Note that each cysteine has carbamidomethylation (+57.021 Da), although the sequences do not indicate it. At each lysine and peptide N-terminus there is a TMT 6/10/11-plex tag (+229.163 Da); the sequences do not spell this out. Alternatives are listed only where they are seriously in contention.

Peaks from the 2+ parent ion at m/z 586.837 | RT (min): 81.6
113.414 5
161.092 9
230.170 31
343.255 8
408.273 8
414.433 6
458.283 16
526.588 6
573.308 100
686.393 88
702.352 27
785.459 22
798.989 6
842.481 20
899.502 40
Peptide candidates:
1. IDDLVGGLAA, 99%
Modified residues: only the fixed ones
Formula: C49[13C]4H90N11[15N]O17
Calculated mass: 1171.6651 Da
Intensity explained: 85%
Bonds covered: 8 of 9
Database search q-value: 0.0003
Order taken from the database: none
Peak annotations: 161.092: y(2), 230.170: whole tag, 343.255: b(1), 458.283: b(2), 573.308: b(3), 686.393: b(4), 785.459: b(5), 842.481: b(6), 899.502: b(7)

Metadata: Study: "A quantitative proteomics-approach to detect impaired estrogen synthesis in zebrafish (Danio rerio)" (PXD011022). The origin of the sample is Danio rerio. Sample conditions: material: liver; time: 21 days exposure. Digestion was done with trypsin. Spectra were acquired on Q Exactive.